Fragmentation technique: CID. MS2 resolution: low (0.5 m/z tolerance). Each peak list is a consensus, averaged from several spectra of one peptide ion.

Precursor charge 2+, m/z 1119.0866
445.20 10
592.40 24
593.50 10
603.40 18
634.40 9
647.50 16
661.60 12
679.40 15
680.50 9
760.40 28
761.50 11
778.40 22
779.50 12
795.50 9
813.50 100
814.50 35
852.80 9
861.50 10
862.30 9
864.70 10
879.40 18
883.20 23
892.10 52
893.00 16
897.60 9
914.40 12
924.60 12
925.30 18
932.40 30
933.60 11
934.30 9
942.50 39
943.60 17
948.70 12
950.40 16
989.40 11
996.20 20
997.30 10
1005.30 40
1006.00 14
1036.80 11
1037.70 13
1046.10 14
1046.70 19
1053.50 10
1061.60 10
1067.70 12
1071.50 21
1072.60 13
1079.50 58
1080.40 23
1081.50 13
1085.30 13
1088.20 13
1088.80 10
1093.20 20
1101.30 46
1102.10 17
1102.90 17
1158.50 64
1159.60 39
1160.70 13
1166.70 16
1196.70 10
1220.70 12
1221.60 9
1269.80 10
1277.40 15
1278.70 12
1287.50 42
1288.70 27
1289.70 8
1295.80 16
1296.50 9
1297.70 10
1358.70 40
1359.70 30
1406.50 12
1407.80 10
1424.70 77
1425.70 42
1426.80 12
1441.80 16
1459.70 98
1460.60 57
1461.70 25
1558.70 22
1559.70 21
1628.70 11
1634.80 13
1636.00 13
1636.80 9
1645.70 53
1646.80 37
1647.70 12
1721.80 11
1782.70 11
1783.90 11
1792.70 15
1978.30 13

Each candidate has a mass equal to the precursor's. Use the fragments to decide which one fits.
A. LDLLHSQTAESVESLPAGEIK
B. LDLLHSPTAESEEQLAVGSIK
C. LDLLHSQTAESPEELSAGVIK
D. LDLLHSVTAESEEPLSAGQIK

Chosen: D (LDLLHSVTAESEEPLSAGQIK). How many b and y ions match? 16 for A, 17 for B, 12 for C and 33 for D.

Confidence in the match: 0.99
What each peak is: {"y8": 813.50, "y14": 1459.70, "b13": 1424.70, "y11": 1158.50, "b10": 1079.50, "y14+i": 1460.60, "y16": 1645.70, "y17^2": 892.10, "b13+i": 1425.70, "y12": 1287.50, "y13": 1358.70, "y19^2": 1005.30, "y11+i": 1159.60, "y9": 942.50, "y16+i": 1646.80, "y8+i": 814.50, "y13+i": 1359.70, "b9-H2O": 932.40, "b7-H2O": 760.40, "y12+i": 1288.70, "b5": 592.40, "b10+i": 1080.40, "b7": 778.40, "y15": 1558.70, "y10": 1071.50, "y15+i": 1559.70, "y6": 603.40, "b8": 879.40, "y9+i": 943.60, "b9": 950.40, "b11": 1166.70, "b6": 679.40, "y10+i": 1072.60, "b15+i": 1636.00, "b15": 1634.80, "b7+i": 779.50, "y18^2": 948.70, "b7-H2O+i": 761.50, "b16": 1721.80, "b9-H2O+i": 933.60, "b10-H2O": 1061.60, "y4": 445.20, "b5+i": 593.50, "b8-H2O": 861.50, "y10-H2O or y20-H2O^2": 1053.50}